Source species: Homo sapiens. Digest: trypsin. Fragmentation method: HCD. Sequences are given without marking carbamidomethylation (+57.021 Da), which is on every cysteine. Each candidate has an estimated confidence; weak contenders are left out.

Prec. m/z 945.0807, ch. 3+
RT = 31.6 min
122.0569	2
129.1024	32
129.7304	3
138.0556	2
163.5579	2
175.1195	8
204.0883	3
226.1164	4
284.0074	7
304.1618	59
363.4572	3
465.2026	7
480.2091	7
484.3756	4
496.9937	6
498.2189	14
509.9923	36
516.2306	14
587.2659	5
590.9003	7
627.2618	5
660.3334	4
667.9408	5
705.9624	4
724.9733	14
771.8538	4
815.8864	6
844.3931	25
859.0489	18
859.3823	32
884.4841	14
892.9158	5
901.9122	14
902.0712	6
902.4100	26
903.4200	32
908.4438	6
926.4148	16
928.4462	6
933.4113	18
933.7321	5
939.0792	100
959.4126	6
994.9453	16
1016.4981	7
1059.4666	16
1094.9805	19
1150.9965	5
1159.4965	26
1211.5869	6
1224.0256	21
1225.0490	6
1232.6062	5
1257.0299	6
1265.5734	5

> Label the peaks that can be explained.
{"175.1195": "y1", "304.1618": "y2", "660.3334": "y5", "903.4200": "y7", "1016.4981": "y8", "815.8864": "y14 2+", "844.3931": "y15 2+", "901.9122": "y16 2+", "959.4126": "y17 2+", "994.9453": "y18 2+", "1059.4666": "y19 2+", "1094.9805": "y20 2+", "1159.4965": "y21 2+", "1224.0256": "y22 2+", "859.0489": "y23 3+", "902.0712": "y24 3+", "516.2306": "b4", "892.9158": "y16-H2O 2+", "1150.9965": "y21-NH3 2+", "498.2189": "b4-H2O", "627.2618": "b5-H2O", "1257.0299": "b23-NH3 2+", "939.0792": "precursor-H2O 3+", "859.3823": "y23 3+ isotope", "902.4100": "y16 2+ isotope"}

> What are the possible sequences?
EEKEEAEADDGGQGEDKINEQIDER, probability 99%